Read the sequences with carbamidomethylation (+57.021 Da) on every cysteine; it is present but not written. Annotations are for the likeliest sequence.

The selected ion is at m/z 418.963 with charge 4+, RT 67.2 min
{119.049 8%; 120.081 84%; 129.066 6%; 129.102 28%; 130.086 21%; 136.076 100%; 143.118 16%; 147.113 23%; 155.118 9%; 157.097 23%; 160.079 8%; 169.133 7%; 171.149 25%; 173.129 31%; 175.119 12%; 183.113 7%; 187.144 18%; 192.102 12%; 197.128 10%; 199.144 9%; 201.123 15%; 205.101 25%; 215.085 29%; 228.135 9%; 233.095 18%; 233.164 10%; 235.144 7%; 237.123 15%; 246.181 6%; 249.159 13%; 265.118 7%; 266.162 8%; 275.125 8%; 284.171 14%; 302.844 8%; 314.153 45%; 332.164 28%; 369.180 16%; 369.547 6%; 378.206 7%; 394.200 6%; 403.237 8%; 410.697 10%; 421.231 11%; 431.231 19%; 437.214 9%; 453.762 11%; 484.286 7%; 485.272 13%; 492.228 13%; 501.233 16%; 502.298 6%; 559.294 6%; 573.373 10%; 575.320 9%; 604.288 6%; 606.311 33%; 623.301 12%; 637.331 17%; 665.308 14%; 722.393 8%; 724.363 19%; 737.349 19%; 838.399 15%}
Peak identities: 129.102: y1-H2O | 130.086: y1-NH3 | 136.076: imm(Y) | 147.113: y1 | 171.149: int(VV-CO) | 173.129: int(TV-CO) | 183.113: int(TV-H2O) | 199.144: int(VV) | 201.123: int(TV) | 205.101: a2 | 215.085: b2-H2O | 228.135: int(VQ) | 233.095: b2 | 237.123: int(YT-CO) | 265.118: int(YT) | 266.162: y2-H2O | 275.125: int(HH) | 284.171: y2 | 314.153: b3-H2O | 332.164: b3 | 369.180: y6++ | 403.237: a4 | 410.697: y7-H2O++ | 421.231: y3 | 431.231: b4 | 492.228: y8-H2O++ | 501.233: y8++ | 559.294: b5 | 606.311: y5 | 737.349: y6 | 838.399: y7
First choice: MTVVQLYTMGQHHK, probability 0.99
Elemental formula: C73H117N21O20S2
Calculated monoisotopic mass: 1671.8225 Da
Share of listed intensity explained: 60%
Bond coverage: 11 of 13
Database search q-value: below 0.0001
Source protein: Cation-transporting P-type ATPase N-terminal domain-containing protein (NEMVEDRAFT_v1g166011, A7S3I0)
Position in protein: 453-466
Measured neutral mass: 1671.823 Da

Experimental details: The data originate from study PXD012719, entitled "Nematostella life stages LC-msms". The sample was obtained from Nematostella vectensis. The digestion used trypsin. Fragmentation: HCD; instrument: Q Exactive.